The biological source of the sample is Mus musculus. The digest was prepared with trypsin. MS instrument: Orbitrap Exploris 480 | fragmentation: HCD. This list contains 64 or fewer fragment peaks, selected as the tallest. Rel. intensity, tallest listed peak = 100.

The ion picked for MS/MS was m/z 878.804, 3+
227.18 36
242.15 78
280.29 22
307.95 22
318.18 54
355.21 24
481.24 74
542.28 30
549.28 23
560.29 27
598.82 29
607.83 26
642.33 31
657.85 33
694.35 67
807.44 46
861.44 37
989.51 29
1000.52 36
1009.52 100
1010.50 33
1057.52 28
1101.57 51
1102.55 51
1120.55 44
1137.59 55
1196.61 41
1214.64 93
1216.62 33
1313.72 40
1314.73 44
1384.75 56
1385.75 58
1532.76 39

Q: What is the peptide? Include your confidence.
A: LLVYSAHDTTLVALQMALNVYNGK (very strong, 99%)

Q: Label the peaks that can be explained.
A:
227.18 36 b2
242.15 78 internal-LQ
280.29 22 unknown
307.95 22 unknown
318.18 54 y3
355.21 24 unknown
481.24 74 y4
542.28 30 b10-18^2
549.28 23 unknown
560.29 27 unknown
598.82 29 b11-18^2
607.83 26 b11^2
642.33 31 unknown
657.85 33 unknown
694.35 67 y6
807.44 46 y7
861.44 37 unknown
989.51 29 unknown
1000.52 36 b9
1009.52 100 y9
1010.50 33 unknown
1057.52 28 unknown
1101.57 51 b10
1102.55 51 unknown
1120.55 44 y10-17
1137.59 55 unknown
1196.61 41 unknown
1214.64 93 b11
1216.62 33 unknown
1313.72 40 b12
1314.73 44 b12 13C
1384.75 56 b13
1385.75 58 b13 13C
1532.76 39 unknown

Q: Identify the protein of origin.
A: Lysosomal acid phosphatase (Acp2, P24638), residues 280 to 303.

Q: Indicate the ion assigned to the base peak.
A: m/z: 1009.52 | Ion: y9 | Description: the last 9 residues (MALNVYNGK), charge 1+